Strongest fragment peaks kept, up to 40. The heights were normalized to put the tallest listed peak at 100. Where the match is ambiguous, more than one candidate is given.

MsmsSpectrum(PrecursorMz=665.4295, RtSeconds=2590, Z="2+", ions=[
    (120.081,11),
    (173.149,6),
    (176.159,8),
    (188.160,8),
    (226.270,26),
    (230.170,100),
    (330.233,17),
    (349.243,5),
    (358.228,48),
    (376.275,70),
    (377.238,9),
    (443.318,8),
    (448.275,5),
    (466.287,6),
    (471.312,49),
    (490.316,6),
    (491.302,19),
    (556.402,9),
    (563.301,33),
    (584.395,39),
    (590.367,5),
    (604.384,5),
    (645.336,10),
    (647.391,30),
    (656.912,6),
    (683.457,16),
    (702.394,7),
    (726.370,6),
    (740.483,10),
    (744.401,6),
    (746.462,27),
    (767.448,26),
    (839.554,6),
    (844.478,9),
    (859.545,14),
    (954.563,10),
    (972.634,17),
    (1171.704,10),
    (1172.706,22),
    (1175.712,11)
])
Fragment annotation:
376.275,y(1) +K(+229.16)
491.302,y(2) +N(+0.98)
590.367,y(3) +V
647.391,y(4) +G
746.462,y(5) +V
859.545,y(6) +I
972.634,y(7) +L
358.228,b(1) +(+229.16)-Q
471.312,b(2) +L
584.395,b(3) +I
683.457,b(4) +V
740.483,b(5) +G
839.554,b(6) +V
330.233,a(1)
443.318,a(2)
556.402,a(3)
656.912,precursor-NH3^2+
230.170,tag ion
Best match: (+229.16)-QLIVGVN(+0.98)K(+229.16)
Certainty: secure, 98%
Chemical formula: C55[13C]8H110N12[15N]2O16 | Explained intensity: 67% | Backbone bonds with an ion: 7 of 7 | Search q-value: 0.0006

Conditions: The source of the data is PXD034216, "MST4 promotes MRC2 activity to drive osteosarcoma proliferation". Sample origin: Homo sapiens. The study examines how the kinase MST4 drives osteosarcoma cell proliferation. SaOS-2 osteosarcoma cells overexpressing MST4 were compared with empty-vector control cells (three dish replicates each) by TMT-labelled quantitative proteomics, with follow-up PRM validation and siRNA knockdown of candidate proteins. Conditions of this sample: strain: SaOS-2; material: osteosarcoma cells; tmt mix: MST4 overexpression and empty vector control, three replicates each. enzyme=trypsin. Precursors were fragmented using HCD; instrument: Orbitrap Fusion.